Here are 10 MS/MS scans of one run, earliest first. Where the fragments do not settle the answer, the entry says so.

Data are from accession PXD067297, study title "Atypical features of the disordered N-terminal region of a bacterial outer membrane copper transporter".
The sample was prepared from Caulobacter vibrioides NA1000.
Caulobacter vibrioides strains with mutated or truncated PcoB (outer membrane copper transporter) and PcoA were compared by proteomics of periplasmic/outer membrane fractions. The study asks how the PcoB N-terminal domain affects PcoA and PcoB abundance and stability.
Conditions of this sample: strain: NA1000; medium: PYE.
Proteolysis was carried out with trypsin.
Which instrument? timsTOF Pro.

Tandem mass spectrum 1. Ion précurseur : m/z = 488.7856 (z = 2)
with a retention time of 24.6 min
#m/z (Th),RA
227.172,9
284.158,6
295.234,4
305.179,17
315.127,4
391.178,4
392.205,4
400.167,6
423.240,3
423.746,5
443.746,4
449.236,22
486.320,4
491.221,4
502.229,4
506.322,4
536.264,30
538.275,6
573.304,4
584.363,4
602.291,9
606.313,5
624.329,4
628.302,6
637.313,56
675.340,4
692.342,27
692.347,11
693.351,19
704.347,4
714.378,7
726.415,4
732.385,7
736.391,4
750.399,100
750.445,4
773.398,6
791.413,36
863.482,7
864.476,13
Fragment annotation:
| m/z | ion |
|---|---|
| 227.172 | b2 |
| 305.179 | y3 |
| 423.240 | y9-H2O++ |
| 449.236 | y5 |
| 536.264 | y6 |
| 637.313 | y7 |
| 732.385 | y8-H2O |
| 750.399 | y8 |
| 863.482 | y9 |
Putative peptide: LLLTSGSTGK [99%]
Chemical formula: C42H77N11O15 | Explained intensity: 52% | Bond coverage: 6 of 9

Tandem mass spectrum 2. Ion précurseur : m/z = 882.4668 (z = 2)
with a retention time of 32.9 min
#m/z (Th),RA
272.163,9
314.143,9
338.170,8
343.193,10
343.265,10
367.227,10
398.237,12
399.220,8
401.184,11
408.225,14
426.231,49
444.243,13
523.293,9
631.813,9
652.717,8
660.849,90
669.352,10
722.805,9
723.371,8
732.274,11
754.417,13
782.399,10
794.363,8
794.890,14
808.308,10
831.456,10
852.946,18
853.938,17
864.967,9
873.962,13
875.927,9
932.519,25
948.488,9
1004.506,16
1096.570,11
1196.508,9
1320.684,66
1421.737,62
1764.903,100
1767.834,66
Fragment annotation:
| m/z | ion |
|---|---|
| 272.163 | b3 |
| 343.193 | b4 |
| 426.231 | b5-H2O |
| 444.243 | b5 |
| 523.293 | b6-H2O |
| 660.849 | y13++ |
| 669.352 | b8 |
| 782.399 | y16++ |
| 831.456 | y8 |
| 873.962 | p-NH3++ |
| 932.519 | y9 |
| 1004.506 | b11 |
| 1320.684 | y13 |
| 1421.737 | y14 |
Putative peptide: SLAATPGAYTAASTVNLR [90%]
Chemical formula: C76H126N22O26 | Explained intensity: 48% | Bond coverage: 8 of 17 | Peptide ends: one end was not made by the enzyme

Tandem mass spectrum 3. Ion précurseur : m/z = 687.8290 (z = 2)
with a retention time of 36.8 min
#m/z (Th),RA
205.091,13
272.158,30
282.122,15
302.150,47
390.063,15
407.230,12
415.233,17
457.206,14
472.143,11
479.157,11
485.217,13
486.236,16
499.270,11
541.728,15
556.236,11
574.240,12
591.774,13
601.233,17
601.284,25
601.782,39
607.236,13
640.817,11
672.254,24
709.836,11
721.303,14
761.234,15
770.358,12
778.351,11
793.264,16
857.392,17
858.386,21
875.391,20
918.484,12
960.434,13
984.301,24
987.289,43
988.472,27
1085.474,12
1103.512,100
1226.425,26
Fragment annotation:
| m/z | ion |
|---|---|
| 272.158 | y3 |
| 302.150 | b3 |
| 415.233 | b4 |
| 770.358 | b8-H2O |
| 857.392 | b9-H2O |
| 875.391 | b9 |
| 960.434 | y10 |
| 988.472 | b10 |
| 1085.474 | b11-H2O |
| 1103.512 | b11 |
Putative peptide: MAVISNDGSIDPVG [75%]

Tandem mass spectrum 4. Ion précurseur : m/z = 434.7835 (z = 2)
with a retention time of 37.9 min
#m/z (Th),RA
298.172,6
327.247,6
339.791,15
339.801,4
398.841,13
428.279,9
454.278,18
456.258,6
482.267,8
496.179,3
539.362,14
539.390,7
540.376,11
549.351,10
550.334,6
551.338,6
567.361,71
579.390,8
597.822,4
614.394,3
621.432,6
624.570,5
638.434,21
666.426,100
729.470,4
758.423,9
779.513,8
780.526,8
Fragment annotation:
| m/z | ion |
|---|---|
| 454.278 | b4 |
| 549.351 | b5-H2O |
| 550.334 | b5-NH3 |
| 567.361 | b5 |
| 638.434 | a6 |
| 666.426 | b6 |
| 779.513 | b7 |
Putative peptide: RPISLVLA [95%]
Chemical formula: C40H73N11O10 | Explained intensity: 60% | Bond coverage: 4 of 7 | Peptide ends: one end was not made by the enzyme

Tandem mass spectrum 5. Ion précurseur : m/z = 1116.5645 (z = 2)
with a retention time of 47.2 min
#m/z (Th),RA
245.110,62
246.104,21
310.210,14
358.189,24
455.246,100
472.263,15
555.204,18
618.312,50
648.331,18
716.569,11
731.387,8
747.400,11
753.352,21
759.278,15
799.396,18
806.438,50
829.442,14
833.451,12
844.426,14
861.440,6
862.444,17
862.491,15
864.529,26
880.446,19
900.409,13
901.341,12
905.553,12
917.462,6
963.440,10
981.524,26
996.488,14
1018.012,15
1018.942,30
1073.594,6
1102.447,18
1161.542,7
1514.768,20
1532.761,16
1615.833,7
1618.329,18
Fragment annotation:
| m/z | ion |
|---|---|
| 245.110 | y2 |
| 358.189 | y3 |
| 455.246 | y4 |
| 618.312 | y5 |
| 747.400 | b7 |
| 833.451 | a8 |
| 844.426 | b8-NH3 |
| 861.440 | b8 |
| 1161.542 | y10 |
Putative peptide: FTVVATQNPIEQQGTYPLPE [90%]
Chemical formula: C101H154N24O33 | Explained intensity: 35% | Bond coverage: 7 of 19 | Peptide ends: one end was not made by the enzyme

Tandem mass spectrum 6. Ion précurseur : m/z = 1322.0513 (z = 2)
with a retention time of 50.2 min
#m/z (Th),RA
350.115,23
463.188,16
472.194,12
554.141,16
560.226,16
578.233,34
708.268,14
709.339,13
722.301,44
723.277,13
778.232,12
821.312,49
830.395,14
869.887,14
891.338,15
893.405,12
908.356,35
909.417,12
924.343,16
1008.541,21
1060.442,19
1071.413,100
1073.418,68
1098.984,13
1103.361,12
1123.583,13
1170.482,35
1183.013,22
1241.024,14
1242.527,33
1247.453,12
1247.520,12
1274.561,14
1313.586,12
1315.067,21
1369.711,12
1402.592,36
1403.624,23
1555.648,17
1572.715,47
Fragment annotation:
| m/z | ion |
|---|---|
| 350.115 | y3 |
| 560.226 | y5-H2O |
| 578.233 | y5 |
| 821.312 | y7 |
| 830.395 | b7 |
| 891.338 | y8-NH3 |
| 908.356 | y8 |
| 1060.442 | b9 |
| 1071.413 | y9 |
| 1170.482 | y10 |
| 1274.561 | b11 |
| 1402.592 | b12 |
| 1572.715 | b14 |
Putative peptide: LLDMLDEDDDVQAVYSNEDISDE [90%]
Chemical formula: C109H167N25O49S | Explained intensity: 47% | Bond coverage: 10 of 22 | Peptide ends: one end was not made by the enzyme

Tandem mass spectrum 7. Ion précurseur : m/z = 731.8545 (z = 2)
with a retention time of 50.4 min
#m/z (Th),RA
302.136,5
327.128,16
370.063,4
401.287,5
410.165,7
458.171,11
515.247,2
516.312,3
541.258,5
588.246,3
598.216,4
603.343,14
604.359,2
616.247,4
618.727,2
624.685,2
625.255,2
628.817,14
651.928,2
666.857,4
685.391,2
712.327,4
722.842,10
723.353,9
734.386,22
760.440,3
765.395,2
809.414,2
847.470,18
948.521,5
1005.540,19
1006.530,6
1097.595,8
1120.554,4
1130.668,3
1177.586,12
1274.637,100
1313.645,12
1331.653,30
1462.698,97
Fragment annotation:
| m/z | ion |
|---|---|
| 327.128 | GPGD internal |
| 401.287 | y3 |
| 458.171 | b5 |
| 516.312 | y4 |
| 541.258 | PGDGTL internal |
| 588.246 | a7 |
| 603.343 | y5 |
| 616.247 | b7 |
| 628.817 | y12-H2O++ |
| 722.842 | p-H2O++ |
| 723.353 | p-NH3++ |
| 734.386 | y6 |
| 847.470 | y7 |
| 948.521 | y8 |
| 1005.540 | y9 |
| 1120.554 | y10 |
| 1177.586 | y11 |
| 1274.637 | y12 |
| 1313.645 | y13-H2O |
| 1331.653 | y13 |
| 1462.698 | p |
Putative peptide: MGPGDGTLMSDLLR [99%]
Chemical formula: C60H103N17O21S2 | Explained intensity: 86% | Bond coverage: 11 of 13 | Peptide ends: one end was not made by the enzyme

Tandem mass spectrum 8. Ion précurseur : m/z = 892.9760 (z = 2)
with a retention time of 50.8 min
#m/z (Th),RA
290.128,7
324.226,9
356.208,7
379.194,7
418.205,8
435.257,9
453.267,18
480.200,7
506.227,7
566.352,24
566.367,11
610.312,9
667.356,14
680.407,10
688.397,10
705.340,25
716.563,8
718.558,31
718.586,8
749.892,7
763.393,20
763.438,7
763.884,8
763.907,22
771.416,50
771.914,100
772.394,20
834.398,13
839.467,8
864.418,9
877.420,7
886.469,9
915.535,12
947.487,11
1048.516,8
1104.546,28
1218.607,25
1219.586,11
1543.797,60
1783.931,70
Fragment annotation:
| m/z | ion |
|---|---|
| 324.226 | IPI internal |
| 418.205 | y3 |
| 435.257 | b4-H2O |
| 453.267 | b4 |
| 566.352 | b5 |
| 680.407 | b6 |
| 705.340 | y6 |
| 763.393 | y14-NH3++ |
| 771.914 | y14++ |
| 834.398 | y7 |
| 947.487 | y8 |
| 1048.516 | y9 |
| 1219.586 | y11 |
Putative peptide: EIPILNGTIQ[Deamidated]SLSQDR [80%]; else EIPILNGTIQSLSQDR with an M+1 precursor [15%]

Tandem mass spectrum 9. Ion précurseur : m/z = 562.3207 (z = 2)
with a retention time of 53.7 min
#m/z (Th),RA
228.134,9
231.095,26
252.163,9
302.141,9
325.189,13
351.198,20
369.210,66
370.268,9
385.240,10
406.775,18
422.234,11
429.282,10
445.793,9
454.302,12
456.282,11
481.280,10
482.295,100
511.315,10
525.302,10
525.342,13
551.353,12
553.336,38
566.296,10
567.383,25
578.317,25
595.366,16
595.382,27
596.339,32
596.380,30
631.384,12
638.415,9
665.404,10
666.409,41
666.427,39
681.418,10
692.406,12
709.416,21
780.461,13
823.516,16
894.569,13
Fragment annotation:
| m/z | ion |
|---|---|
| 228.134 | b2 |
| 231.095 | y2 |
| 325.189 | b3 |
| 525.302 | b5 |
| 596.339 | b6 |
| 692.406 | b7-NH3 |
| 709.416 | b7 |
Putative peptide: NIPLSALIAPD [98%]
Chemical formula: C51H86N12O16 | Explained intensity: 15% | Bond coverage: 6 of 10 | Peptide ends: one end was not made by the enzyme

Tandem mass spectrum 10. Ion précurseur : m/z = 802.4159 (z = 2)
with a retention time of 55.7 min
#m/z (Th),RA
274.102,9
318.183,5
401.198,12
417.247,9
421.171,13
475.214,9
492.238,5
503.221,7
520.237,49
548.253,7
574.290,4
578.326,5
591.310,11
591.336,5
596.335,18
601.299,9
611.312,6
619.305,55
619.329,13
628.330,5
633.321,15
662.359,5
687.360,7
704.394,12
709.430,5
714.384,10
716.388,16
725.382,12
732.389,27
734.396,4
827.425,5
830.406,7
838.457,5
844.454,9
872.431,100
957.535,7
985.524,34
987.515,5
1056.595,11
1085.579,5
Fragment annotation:
| m/z | ion |
|---|---|
| 274.102 | b3 |
| 401.198 | GTLE internal |
| 417.247 | AFVV internal |
| 421.171 | b4 |
| 520.237 | b5 |
| 548.253 | y5 |
| 591.310 | a6 |
| 601.299 | b6-H2O |
| 619.305 | b6 |
| 704.394 | a7 |
| 714.384 | b7-H2O |
| 732.389 | b7 |
| 872.431 | y9 |
| 985.524 | y10 |
Putative peptide: SDAFVVLPGGIGTLEE [90%]
Chemical formula: C72H114N16O25 | Explained intensity: 64% | Bond coverage: 6 of 15 | Peptide ends: one end was not made by the enzyme